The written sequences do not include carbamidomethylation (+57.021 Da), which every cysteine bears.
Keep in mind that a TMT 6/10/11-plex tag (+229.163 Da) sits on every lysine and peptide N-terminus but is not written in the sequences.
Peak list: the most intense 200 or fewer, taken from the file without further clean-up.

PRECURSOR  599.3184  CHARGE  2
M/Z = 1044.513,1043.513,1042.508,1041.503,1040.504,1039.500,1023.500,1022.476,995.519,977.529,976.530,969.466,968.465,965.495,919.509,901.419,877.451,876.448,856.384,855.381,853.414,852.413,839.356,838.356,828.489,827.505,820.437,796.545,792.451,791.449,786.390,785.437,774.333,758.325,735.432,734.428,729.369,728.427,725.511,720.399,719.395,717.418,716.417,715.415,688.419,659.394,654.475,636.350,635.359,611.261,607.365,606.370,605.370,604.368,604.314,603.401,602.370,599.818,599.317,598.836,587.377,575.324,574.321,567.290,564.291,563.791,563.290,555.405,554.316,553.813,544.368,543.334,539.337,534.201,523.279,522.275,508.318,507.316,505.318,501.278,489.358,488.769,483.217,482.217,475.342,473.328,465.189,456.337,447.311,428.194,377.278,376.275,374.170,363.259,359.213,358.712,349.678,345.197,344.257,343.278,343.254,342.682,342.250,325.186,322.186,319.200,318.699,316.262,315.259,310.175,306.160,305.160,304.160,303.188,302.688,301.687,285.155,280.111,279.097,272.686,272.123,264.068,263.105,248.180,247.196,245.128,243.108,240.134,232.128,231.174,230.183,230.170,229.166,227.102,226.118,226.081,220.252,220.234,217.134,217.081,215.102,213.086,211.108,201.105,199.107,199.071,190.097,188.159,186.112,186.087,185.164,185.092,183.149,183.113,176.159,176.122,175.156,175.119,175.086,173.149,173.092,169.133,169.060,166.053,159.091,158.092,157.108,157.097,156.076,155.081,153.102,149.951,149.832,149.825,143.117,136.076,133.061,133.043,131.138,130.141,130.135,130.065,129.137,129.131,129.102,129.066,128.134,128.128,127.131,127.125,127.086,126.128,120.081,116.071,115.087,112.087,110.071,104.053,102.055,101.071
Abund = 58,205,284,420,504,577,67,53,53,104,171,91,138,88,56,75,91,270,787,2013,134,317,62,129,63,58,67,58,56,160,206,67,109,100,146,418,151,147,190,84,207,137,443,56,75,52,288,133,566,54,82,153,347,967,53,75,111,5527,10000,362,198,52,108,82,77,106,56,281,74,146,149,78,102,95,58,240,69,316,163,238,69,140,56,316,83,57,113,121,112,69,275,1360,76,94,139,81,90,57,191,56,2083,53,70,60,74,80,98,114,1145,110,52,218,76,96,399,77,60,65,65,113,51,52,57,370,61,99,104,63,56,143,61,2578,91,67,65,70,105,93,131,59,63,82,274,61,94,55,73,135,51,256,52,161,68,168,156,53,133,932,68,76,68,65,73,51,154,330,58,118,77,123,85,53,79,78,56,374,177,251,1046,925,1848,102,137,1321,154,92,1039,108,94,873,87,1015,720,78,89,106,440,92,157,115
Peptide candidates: {"LPFECFR": 0.99}
PTMs: only the fixed ones
Chemical formula: C53[13C]4H85N12[15N]O13S
Precursor mass error: +0.6 ppm
Intensity explained: 64%
Bonds covered: 6 of 6
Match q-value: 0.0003
Order not fixed by the main ion series: none
Identified fragments:
  102.055 imm. E
  112.087 imm. R-NH3
  120.081 imm. F
  126.128 tag reporter
  127.125 tag reporter
  127.131 tag reporter
  128.128 tag reporter
  128.134 tag reporter
  129.131 tag reporter
  129.137 tag reporter
  130.135 tag reporter
  130.141 tag reporter
  131.138 tag reporter
  133.043 imm. C(cam)
  157.108 y1-H2O
  158.092 y1-NH3
  175.119 y1
  176.122 y1 13C
  230.170 whole tag
  231.174 whole tag 13C
  305.160 y2-NH3
  306.160 y2-NH3 13C
  315.259 a1
  316.262 a1 13C
  322.186 y2
  343.254 b1
  344.257 b1 13C
  374.170 internal-PFE
  428.194 y6²⁺
  465.189 y3-NH3
  482.217 y3
  483.217 y3 13C
  534.201 internal-PFEC
  587.377 b3
  599.317 p²⁺
  599.818 p²⁺ 13C
  611.261 y4
  688.419 a4
  716.417 b4
  717.418 b4 13C
  758.325 y5
  838.356 y6-NH3
  839.356 y6-NH3 13C
  855.381 y6
  856.384 y6 13C
  876.448 b5
  877.451 b5 13C

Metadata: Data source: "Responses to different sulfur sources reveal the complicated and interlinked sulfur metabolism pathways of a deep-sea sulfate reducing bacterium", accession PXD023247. The analysed material came from Oceanidesulfovibrio marinus. Experimental condition: run type: fraction series; strain: CS1; material: cells. Digested with trypsin. Tandem mass spectra were obtained on Q Exactive Plus by means of HCD fragmentation.